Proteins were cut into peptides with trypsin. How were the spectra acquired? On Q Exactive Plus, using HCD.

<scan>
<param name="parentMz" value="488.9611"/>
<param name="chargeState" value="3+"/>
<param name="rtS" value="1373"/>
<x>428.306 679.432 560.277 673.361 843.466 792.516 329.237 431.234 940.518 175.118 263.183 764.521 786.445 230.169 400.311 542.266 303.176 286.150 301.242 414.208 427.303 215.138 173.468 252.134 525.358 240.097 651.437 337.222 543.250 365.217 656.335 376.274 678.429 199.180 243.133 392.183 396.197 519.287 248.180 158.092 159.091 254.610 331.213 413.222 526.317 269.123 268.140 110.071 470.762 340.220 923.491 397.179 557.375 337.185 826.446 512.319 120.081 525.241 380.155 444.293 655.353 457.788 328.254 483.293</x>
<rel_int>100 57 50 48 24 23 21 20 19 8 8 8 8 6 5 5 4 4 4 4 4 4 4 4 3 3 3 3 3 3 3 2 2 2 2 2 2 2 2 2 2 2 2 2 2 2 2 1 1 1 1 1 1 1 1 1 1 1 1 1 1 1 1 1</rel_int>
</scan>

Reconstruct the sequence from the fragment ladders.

Charge 3+ and m/z 488.9611 put the neutral mass of the precursor at 1463.861 Da.

y ions in order from the C-terminus, measured from water plus a proton (19.018):
y1 175.118: +156.100 = R
y2 303.176: +128.058 = Q
y3 431.234: +128.058 = Q
y4 560.277: +129.043 = E
y5 673.361: +113.084 = L/I
y6 786.445: +113.084 = L/I
y7 843.466: +57.021 = G
y8 940.518: +97.052 = P
Remainder from the last y ion to MH+: 524.35 = a gap of unknown composition

The b-ion series, read from the N-terminus, with a start of 1.007 (one proton):
b1 329.237: +328.230 = V with the terminal +229.16
b2 428.306: +99.069 = V
b3 525.358: +97.052 = P
b5 679.432: +154.074 = a mass that would fit G + P
b6 792.516: +113.084 = L/I

For the matched peptide, [TMT6plex]-VVPPGLLEQQR, the calculated mass is 1463.866 Da. The masses do not tell L from I, so that choice is not read from the ladders.

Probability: 99%
Marked peaks: y1-NH3 158.092, y1 175.118, internal LE-CO 215.138, intact tag 230.169, internal LE 243.133, internal PPG 252.134, y2-NH3 286.150, a1 301.242, y2 303.176, b1 329.237, y5^2+ 337.185, internal PPGL 365.217, a2 400.311, y3-H2O 413.222, y3-NH3 414.208, b2 428.306, y3 431.234, y8^2+ 470.762, y9^2+ 519.287, b3 525.358, y4-H2O 542.266, y4-NH3 543.250, y4 560.277, a5 651.437, y5-H2O 655.353, y5-NH3 656.335, y5 673.361, b5 679.432, a6 764.521, y6 786.445, b6 792.516, y7-NH3 826.446, y7 843.466, y8-NH3 923.491, y8 940.518